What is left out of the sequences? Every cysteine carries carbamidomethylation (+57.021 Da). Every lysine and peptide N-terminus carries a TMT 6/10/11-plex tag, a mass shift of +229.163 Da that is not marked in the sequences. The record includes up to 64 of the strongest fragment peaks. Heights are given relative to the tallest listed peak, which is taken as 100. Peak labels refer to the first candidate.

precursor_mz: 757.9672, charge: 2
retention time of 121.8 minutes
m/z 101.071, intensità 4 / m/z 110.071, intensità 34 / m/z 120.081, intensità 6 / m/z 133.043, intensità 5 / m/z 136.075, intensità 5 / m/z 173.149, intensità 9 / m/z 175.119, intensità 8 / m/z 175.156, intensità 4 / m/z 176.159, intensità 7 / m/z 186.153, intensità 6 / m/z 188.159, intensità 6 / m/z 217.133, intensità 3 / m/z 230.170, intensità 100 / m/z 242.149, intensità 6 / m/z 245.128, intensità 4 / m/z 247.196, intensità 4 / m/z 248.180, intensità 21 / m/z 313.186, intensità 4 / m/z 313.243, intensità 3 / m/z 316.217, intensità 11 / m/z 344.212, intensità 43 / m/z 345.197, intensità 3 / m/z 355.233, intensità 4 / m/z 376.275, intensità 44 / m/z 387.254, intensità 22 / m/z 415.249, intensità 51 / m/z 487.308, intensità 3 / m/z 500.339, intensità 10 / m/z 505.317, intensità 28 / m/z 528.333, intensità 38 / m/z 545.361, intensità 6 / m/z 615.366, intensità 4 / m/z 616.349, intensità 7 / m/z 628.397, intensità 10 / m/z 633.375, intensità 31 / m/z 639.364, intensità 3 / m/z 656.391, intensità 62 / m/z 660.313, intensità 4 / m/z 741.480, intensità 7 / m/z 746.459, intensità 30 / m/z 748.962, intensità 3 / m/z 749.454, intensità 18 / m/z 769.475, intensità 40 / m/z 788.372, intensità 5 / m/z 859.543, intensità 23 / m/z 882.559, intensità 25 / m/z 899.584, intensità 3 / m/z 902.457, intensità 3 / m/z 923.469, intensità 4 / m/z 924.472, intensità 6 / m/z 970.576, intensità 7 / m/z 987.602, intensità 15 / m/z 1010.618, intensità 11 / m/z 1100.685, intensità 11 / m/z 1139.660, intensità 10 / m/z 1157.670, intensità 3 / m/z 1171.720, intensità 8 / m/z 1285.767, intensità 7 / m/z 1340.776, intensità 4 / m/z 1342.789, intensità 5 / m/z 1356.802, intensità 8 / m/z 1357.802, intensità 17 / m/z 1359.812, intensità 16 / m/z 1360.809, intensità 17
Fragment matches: 376.275 (y(1)) | 505.317 (y(2)) | 633.375 (y(3)) | 746.459 (y(4)) | 859.543 (y(5)) | 987.602 (y(6)) | 1100.685 (y(7)) | 1171.720 (y(8)) | 344.212 (b(1)) | 415.249 (b(2)) | 528.333 (b(3)) | 656.391 (b(4)) | 769.475 (b(5)) | 882.559 (b(6)) | 1010.618 (b(7)) | 1139.660 (b(8)) | 487.308 (y(2)-H2O) | 615.366 (y(3)-H2O) | 616.349 (y(3)-NH3) | 970.576 (y(6)-NH3) | 639.364 (b(4)-NH3) | 316.217 (a(1)) | 387.254 (a(2)) | 500.339 (a(3)) | 628.397 (a(4)) | 741.480 (a(5)) | 748.962 (p-H2O^2+) | 749.454 (p-NH3^2+) | 242.149 (internal LQ) | 313.186 (internal ALQ) | 355.233 (internal LQL) | 101.071 (Q immonium) | 230.170 (whole tag)
Best hit: NALQLLQEK - high
Mods: only the fixed ones | Formula: C62[13C]8H121N15[15N]2O19 | Calculated monoisotopic mass: 1513.9234 Da | Error: -2.3 ppm | Backbone bonds with an ion: 8 of 8 | Protein match: CST complex subunit STN1 (Stn1, Q8K2X3) | Observed mass: 1513.920 Da

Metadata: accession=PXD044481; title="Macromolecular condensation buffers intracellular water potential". Sampled organism(s): Mus musculus. Experimental condition: material: primary lung fibroblasts; tmt channels: control, hypoosmotic, hyperosmotic, low temperature, high temperature (duplicates) mixed in one run. Protease for the digest: trypsin. Run on Q Exactive, fragmented with HCD.